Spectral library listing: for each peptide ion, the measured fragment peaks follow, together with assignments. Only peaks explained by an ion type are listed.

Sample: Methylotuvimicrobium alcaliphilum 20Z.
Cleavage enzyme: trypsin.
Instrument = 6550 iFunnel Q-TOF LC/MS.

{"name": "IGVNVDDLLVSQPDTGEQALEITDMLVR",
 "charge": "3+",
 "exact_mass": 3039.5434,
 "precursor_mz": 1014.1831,
 "m_z": [72.080, 86.096, 101.069, 102.054, 274.187, 360.158, 518.310, 628.256, 633.344, 734.384, 826.432, 847.474, 885.924, 894.448, 922.487, 939.508, 958.460, 976.508, 1001.991, 1002.491, 1038.574, 1089.603, 1160.629, 1253.667, 1288.683],
 "RelativeIntensity": [6064, 10000, 4272, 3389, 5386, 4377, 3411, 3164, 6030, 5806, 3362, 4990, 3469, 7656, 4434, 6743, 3325, 7871, 4253, 6294, 9370, 4392, 5762, 3660, 3738],
 "ion": ["V immonium", "L/I immonium", "Q immonium", "E immonium", "y2", "internal DML", "y4", "internal PDTGEQ", "y5", "y6", "b8", "y7", "y16-NH3²⁺", "y16²⁺", "b9-NH3", "b9", "y17²⁺", "y8", "y18²⁺", "y18²⁺ isotope", "b10", "y9", "y10", "b12", "y11"]}
Certainty: firm